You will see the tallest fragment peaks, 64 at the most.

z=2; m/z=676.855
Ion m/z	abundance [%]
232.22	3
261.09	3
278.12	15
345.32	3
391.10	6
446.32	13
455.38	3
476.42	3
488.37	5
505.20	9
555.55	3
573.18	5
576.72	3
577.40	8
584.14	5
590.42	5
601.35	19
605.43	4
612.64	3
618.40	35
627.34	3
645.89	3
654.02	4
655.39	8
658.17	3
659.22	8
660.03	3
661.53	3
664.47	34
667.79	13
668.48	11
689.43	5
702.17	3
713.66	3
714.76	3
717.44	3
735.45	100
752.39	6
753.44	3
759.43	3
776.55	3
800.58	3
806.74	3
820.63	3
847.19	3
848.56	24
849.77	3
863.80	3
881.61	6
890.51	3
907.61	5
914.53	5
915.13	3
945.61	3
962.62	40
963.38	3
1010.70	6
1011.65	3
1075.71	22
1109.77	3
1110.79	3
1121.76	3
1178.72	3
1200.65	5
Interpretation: YNINIASMTLGR
Chance of being right: 0.99
PTMs: none | Formula: C58H97N17O18S | Calculated monoisotopic mass: 1351.6918 Da | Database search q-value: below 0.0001 | Observed mass: 1351.695 Da | Order taken from the database: Y1-N2
Assigned peaks:
  232.22 y2
  261.09 b2-NH3
  278.12 b2
  345.32 y3
  446.32 y4
  488.37 b4-NH3
  505.20 b4
  577.40 y5
  590.42 a5
  601.35 b5-NH3
  618.40 b5
  664.47 y6
  667.79 precursor-H2O++
  689.43 b6
  717.44 y7-H2O
  735.45 y7
  759.43 b7-NH3
  776.55 b7
  848.56 y8
  890.51 b8-NH3
  907.61 b8
  945.61 y9-NH3
  962.62 y9
  1075.71 y10
  1121.76 b10
  1178.72 b11

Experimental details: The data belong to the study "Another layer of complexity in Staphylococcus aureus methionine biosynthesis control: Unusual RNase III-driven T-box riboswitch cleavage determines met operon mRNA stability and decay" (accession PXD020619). Species sampled: Staphylococcus aureus subsp. aureus str. Newman. Sample conditions: strain: Newman; material: cells; medium: chemically defined medium without methionine; treatment: methionine addition after methionine deprivation; dose: 10 mM methionine; time: 60 min after methionine addition; method: Orbitrap Elite, label-free. The proteins had been digested by trypsin. Fragmentation mode: CID. Low-resolution MS/MS; allow 0.5 m/z on fragment masses.